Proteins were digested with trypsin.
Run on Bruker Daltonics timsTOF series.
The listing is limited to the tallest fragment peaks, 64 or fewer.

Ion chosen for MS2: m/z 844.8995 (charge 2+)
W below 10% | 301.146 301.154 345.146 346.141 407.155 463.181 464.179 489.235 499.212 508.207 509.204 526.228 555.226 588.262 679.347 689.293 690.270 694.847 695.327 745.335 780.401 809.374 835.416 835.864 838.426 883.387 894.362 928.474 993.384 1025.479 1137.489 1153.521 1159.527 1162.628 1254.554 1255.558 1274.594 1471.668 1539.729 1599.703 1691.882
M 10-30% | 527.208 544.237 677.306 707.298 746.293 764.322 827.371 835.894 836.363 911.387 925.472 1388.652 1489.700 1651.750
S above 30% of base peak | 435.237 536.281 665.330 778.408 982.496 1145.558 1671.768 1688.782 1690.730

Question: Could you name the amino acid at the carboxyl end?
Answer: That is arginine (R).

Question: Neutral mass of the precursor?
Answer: 1687.784 Da = 2 × (m/z − 1.00728).

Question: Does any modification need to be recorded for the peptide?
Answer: No reportable modification.

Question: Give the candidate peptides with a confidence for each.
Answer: AQTNEYGFLETPYR (99%)

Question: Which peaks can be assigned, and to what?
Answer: 435.237 = y3+; 536.281 = y4+; 665.330 = y5+; 778.408 = y6+; 925.472 = y7+; 982.496 = y8+; 1145.558 = y9+; 1274.594 = y10+; 1388.652 = y11+; 1489.700 = y12+; 809.374 = y13++; 301.154 = b3+; 544.237 = b5+; 707.298 = b6+; 764.322 = b7+; 911.387 = b8+; 1153.521 = b10+; 1254.554 = b11+; 1471.668 = y12-H2O+; 526.228 = b5-H2O+; 527.208 = b5-NH3+; 689.293 = b6-H2O+; 690.270 = b6-NH3+; 894.362 = b8-NH3+; 883.387 = a8+; 835.894 = precursor-H2O++; 1688.782 = precursor+; 407.155 = internal NEY; 464.179 = internal NEYG; 508.207 = internal TNEY

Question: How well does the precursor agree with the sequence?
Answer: Calculated m/z: 844.8994; error: +0.1 ppm.